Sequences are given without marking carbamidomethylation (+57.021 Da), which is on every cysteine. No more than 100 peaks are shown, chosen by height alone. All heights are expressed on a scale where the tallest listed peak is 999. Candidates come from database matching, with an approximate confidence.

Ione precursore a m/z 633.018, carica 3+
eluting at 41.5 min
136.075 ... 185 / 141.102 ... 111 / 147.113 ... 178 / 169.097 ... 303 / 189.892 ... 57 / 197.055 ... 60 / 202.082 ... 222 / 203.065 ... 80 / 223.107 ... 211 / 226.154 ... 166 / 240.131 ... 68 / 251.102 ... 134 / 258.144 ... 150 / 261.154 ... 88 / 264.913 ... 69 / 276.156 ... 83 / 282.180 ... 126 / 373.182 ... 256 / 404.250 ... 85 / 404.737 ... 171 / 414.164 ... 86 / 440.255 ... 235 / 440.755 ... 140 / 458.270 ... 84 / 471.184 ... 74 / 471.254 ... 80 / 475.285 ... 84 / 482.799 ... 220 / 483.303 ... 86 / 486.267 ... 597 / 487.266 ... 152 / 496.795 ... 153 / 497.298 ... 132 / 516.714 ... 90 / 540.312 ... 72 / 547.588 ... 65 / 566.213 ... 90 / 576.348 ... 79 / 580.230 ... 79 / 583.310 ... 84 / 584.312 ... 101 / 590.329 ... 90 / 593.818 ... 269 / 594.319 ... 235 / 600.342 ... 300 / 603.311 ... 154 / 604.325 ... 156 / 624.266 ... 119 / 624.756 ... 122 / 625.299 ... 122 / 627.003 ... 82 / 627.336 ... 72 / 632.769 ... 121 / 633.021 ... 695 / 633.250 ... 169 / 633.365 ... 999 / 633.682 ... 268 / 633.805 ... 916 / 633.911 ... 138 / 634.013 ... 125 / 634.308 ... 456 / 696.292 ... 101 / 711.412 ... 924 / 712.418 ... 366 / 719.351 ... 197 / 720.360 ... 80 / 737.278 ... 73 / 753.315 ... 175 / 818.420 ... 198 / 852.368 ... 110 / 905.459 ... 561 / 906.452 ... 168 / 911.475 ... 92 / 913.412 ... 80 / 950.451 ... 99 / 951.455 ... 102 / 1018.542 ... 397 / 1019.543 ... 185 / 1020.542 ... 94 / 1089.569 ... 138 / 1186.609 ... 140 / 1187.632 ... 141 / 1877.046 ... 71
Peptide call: TRDIPKPALSVDEAKEK
Conf.: 0.99
Could also be: none
PTMs: none | Chemical formula: C82H141N23O28 | Explained intensity: 47% | Backbone bonds with an ion: 14 of 16 | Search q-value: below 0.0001 | From protein: Spore membrane component (BATR1942_09340, A0ABM5LYI6) | Protein's organism: Bacillus atrophaeus
Ion assignments:
141.102 internal PA-CO
147.113 y1
169.097 internal PA
226.154 internal PK
258.144 y2-H2O
276.156 y2
282.180 internal PAL
373.182 b3
404.250 y3
404.737 b7²⁺
440.255 b8²⁺
440.755 b8²⁺ isotope
458.270 a4
475.285 y4
486.267 b4
496.795 b9²⁺
497.298 b9²⁺ isotope
540.312 b10²⁺
583.310 b5
593.818 y11²⁺
594.319 y11²⁺ isotope
604.325 y5
627.003 parent-H2O³⁺
627.336 parent-H2O³⁺ isotope
711.412 b6
712.418 b6 isotope
719.351 y6
720.360 y6 isotope
818.420 y7
905.459 y8
1018.542 y9
1019.543 y9 isotope
1020.542 y9 2nd isotope
1089.569 y10
1186.609 y11

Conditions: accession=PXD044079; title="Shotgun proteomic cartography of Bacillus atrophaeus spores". Sample species: Bacillus atrophaeus ATCC 9372. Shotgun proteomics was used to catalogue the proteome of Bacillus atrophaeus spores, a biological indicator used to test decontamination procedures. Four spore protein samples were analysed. Sample details: strain: ATCC 9372; material: spores; extract: SDS-PAGE single band, trypsin digest. Proteins were cut into peptides with trypsin. Mass spectrometer: Q Exactive HF.